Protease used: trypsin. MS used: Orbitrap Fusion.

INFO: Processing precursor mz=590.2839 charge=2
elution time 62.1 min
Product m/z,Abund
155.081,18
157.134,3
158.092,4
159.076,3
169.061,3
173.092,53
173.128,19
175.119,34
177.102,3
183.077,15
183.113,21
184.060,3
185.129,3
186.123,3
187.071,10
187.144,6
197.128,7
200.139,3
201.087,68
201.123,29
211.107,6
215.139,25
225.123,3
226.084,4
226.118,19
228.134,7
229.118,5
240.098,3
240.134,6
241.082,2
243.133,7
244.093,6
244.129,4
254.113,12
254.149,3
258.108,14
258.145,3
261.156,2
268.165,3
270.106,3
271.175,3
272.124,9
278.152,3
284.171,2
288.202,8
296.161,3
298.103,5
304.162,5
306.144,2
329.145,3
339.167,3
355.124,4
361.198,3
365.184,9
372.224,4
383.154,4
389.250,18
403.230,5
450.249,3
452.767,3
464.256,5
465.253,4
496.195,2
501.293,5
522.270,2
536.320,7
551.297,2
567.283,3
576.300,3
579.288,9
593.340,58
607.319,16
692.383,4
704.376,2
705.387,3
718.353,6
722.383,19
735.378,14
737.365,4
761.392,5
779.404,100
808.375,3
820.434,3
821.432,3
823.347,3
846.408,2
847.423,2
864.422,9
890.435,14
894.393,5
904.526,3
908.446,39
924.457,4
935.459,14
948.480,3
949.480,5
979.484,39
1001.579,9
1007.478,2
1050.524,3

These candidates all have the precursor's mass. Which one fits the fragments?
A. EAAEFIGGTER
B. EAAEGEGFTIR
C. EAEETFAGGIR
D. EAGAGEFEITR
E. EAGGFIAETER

The answer is B. Matched b and y ions per candidate: 9 for A, 12 for B, 6 for C, 7 for D and 6 for E.

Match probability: 0.99
Ion assignments:
y(7): 779.404
b(2): 201.087
y(5): 593.340
a(2): 173.092
y(8): 908.446
y(9): 979.484
y(1): 175.119
int(TI): 215.139
y(6): 722.383
y(3): 389.250
b(2)-18: 183.077
int(AEG): 258.108
y(8)-18: 890.435
b(3)-18: 254.113
int(EG): 187.071
b(3): 272.124
y(2): 288.202
y(4): 536.320
int(TI-18): 197.128
int(GEG): 244.093
int(TI-28): 187.144
y(7)-18: 761.392
y(1)-17: 158.092
y(3)-17: 372.224
b(4)-18: 383.154
int(GEG-18): 226.084
a(3): 244.129
y(2)-17: 271.175
int(AEG-18): 240.098
int(EG-28): 159.076
int(EG-18): 169.061
y(10): 1050.524
int(AAEG): 329.145
int(GFT): 306.144
y(6)-18: 704.376